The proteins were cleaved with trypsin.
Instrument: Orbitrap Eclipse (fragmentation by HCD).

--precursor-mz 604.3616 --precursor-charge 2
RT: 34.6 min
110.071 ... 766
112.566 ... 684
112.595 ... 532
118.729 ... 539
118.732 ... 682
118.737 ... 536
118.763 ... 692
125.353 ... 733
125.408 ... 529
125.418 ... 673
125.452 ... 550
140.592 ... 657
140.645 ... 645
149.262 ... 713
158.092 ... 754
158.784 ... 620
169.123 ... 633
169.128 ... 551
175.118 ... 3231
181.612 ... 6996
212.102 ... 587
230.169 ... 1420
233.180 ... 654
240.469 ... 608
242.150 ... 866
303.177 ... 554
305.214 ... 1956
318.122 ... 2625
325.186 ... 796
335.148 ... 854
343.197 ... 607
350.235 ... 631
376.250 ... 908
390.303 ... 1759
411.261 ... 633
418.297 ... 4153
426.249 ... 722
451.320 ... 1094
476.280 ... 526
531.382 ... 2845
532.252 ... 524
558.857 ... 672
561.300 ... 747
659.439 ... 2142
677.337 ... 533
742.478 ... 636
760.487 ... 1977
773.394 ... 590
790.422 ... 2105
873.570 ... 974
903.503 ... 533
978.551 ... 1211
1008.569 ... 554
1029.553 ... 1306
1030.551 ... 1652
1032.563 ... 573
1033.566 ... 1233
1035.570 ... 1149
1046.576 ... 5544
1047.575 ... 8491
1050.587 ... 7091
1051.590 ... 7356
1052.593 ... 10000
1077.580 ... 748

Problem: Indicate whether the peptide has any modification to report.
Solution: Yes, it bears a TMTpro tag on the N-terminus and carbamidomethylation on C6.

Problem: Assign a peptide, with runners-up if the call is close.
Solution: [TMTpro]-ILQTLC[Carbamidomethyl]R, 98%

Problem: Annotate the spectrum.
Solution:
ion	m/z
y_1 +R	175.118
y_2 +C[Carbamidomethyl]	335.148
y_5 +QTL	677.337
y_6 +L	790.422
b_1 +[TMTpro]-I	418.297
b_2 +L	531.382
b_3 +Q	659.439
b_4 +T	760.487
b_5 +L	873.570
y_1-NH3	158.092
y_2-NH3	318.122
y_4-NH3	532.252
y_6-NH3	773.394
b_4-H2O	742.478
a_1	390.303
int LQT-H2O	325.186
int LQT	343.197
cleaved tag	305.214

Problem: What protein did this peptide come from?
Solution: Nuclear valosin-containing protein-like (NVL, O15381), residues 443 to 449.